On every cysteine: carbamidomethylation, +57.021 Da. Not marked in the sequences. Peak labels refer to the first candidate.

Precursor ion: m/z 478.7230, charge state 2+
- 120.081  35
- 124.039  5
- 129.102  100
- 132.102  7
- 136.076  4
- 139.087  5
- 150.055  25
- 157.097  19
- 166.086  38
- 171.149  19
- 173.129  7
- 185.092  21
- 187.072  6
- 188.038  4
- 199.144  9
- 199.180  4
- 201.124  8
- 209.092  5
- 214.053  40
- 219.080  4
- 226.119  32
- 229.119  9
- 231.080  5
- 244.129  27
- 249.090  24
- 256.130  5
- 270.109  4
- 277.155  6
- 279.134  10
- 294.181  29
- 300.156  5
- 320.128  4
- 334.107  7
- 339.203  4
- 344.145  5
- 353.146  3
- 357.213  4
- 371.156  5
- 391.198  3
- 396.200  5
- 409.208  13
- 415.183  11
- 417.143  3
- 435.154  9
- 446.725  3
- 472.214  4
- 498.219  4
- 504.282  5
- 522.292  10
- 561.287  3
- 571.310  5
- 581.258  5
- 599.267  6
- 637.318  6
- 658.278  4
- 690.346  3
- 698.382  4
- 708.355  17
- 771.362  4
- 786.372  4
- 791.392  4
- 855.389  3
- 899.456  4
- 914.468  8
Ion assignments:
166.086 → y1
120.081 → F immonium
294.181 → y2
249.090 → b2
185.092 → b2-CH4SO
708.355 → y6
409.208 → y3
415.183 → int(ADLD)
522.292 → y4
435.154 → b4
334.107 → int(M[Oxidation]AD)
637.318 → y5
599.267 → b6-CH4SO
277.155 → y2-NH3
231.080 → b2-H2O
344.145 → int(DLD)
371.156 → b4-CH4SO
300.156 → int(ADL)
256.130 → b3-CH4SO
504.282 → y4-H2O
320.128 → b3
791.392 → y7-CH4SO
357.213 → int(LDK)
417.143 → b4-H2O
391.198 → y3-H2O
446.725 → parent-CH4SO^2+
690.346 → y6-H2O
855.389 → y7
Match: TM[Oxidation]ADLDKF
Match confidence: 0.99
Formula: C41H65N9O15S | Cleavages seen: 7 of 7

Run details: Derived from Caenorhabditis elegans. Recorded for this sample: strain: syp-4::ha(ie29); gfp::cosa-1(meIs8); genotype: HA-tagged SYP-4, GFP-tagged COSA-1; material: meiotic nuclei from germline; time: young adult (48 hours after L1); medium: peptone-enriched nematode growth medium with E. coli OP50; treatment: bait: anti-HA antibody (SYP-4::HA); extract: anti-HA immunoprecipitation, in-gel digestion. For digestion, chymotrypsin was used.